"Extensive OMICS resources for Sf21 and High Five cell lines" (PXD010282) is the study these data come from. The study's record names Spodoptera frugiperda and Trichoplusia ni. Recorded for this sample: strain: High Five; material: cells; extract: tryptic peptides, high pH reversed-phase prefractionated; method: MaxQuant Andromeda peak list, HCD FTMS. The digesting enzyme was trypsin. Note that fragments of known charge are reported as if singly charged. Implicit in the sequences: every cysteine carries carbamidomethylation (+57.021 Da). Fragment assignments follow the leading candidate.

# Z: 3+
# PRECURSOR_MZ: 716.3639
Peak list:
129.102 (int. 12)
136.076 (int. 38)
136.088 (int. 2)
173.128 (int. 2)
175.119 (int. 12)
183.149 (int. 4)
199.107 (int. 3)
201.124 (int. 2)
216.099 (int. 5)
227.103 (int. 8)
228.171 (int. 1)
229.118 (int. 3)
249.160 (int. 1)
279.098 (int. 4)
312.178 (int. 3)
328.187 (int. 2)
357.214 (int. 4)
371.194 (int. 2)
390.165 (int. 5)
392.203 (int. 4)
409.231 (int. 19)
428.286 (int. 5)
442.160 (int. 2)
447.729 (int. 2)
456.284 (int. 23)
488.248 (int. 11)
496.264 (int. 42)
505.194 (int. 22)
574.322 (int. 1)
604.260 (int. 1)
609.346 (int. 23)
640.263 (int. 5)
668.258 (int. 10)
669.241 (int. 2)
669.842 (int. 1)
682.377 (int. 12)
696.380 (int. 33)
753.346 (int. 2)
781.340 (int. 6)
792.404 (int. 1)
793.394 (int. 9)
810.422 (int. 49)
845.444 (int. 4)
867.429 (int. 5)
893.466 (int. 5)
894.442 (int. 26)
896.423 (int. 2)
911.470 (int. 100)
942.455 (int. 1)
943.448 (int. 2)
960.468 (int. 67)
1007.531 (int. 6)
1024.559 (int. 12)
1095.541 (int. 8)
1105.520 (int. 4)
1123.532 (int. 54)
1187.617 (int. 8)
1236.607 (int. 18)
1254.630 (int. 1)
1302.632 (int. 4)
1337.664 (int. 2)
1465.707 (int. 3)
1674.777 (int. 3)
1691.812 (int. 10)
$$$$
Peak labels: 175.12 -> y1 +R, 312.18 -> y2 +H, 409.23 -> y3 +P, 496.26 -> y4 +S, 609.35 -> y5 +I, 696.38 -> y6 +S, 810.42 -> y7 +N, 911.47 -> y8 +T, 1024.56 -> y9 +I, 1187.62 -> y10 +Y, 1465.71 -> y12 +YD, 1691.81 -> y14 +PE, 228.17 -> b2 +KV, 357.21 -> b3 +E, 456.28 -> b4 +V, 682.38 -> b6 +PE, 845.44 -> b7 +Y, 960.47 -> b8 +D, 1123.53 -> b9 +Y, 1236.61 -> b10 +I, 1337.66 -> b11 +T, 392.20 -> y3-NH3, 793.39 -> y7-NH3, 893.47 -> y8-H2O, 894.44 -> y8-NH3, 447.73 -> y8-NH3^2, 1007.53 -> y9-NH3, 1674.78 -> y14-NH3, 942.46 -> b8-H2O, 943.45 -> b8-NH3, 1105.52 -> b9-H2O, 428.29 -> a4, 1095.54 -> a9, 173.13 -> SI-CO internal, 199.11 -> PE-CO internal, 201.12 -> SI internal, 216.10 -> TN internal, 227.10 -> PE internal, 229.12 -> VE internal, 279.10 -> YD internal, 328.19 -> VEV internal, 390.17 -> PEY internal, 442.16 -> YDY internal, 505.19 -> PEYD internal, 668.26 -> PEYDY internal, 781.34 -> PEYDYI internal, 136.08 -> imm Y
Call: KVEVPEYDYITNSISPHR
Confidence: almost certain, 99%
Next best: nothing close
Formula: C96H147N25O31; Precursor error: +0.2 ppm; Share of listed intensity explained: 92%; Bond coverage: 15 of 17; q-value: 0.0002; Organism: Trichoplusia ni; Measured neutral mass: 2146.070 Da; Order taken from the database: K1-V2, P5-E6